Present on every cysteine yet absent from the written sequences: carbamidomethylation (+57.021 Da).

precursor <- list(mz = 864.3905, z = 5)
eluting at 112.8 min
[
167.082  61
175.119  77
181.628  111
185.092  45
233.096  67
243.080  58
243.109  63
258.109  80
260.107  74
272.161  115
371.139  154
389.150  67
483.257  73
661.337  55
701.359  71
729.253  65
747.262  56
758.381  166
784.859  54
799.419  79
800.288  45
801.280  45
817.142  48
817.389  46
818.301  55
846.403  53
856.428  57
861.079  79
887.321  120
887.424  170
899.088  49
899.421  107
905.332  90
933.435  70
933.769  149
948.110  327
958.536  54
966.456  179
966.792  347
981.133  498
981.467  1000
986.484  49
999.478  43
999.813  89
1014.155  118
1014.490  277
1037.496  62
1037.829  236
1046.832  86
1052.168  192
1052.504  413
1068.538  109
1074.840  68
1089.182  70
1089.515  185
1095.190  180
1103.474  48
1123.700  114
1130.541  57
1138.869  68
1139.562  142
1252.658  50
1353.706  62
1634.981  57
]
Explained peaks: y(1) = 175.119; a(2) = 233.096; b(2)-18 = 243.080; b(3)-18 = 371.139; b(3) = 389.150; y(6) = 701.359; b(6)-18 = 729.253; b(6) = 747.262; y(7) = 758.381; b(7)-18 = 800.288; b(7)-17 = 801.280; b(7) = 818.301; b(8)-18 = 887.321; y(8) = 887.424; y(25)^3 = 899.088; y(25)^3 M+1 = 899.421; b(8) = 905.332; y(26)^3 = 948.110; y(27)^3 = 981.133; y(27)^3 M+1 = 981.467; y(9) = 986.484; y(28)^3 = 1014.155; y(28)^3 M+1 = 1014.490; y(29)^3 = 1052.168; y(29)^3 M+1 = 1052.504
Peptide call: EMQENDASMQNVVFDYLHATAFQGTPLGQAVEGPSENVR + a calcium ion in place of two protons (+37.947 Da) (site open) [0.40]; or something unlisted [0.60]
Observed mass: 4316.916 Da

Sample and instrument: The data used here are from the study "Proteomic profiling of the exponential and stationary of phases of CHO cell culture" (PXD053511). The biological source of the sample is Cricetulus griseus. Sample conditions: strain: CHO-K1GS (non-antibody producing); material: cell pellet; medium: CD FortiCHO with 4 mM L-glutamine; treatment: cycloheximide before harvest; dose: 100 µg/ml for 5 min; time: 96 h (exponential phase). Digest: trypsin. Note that the data were acquired on Orbitrap Eclipse with HCD fragmentation.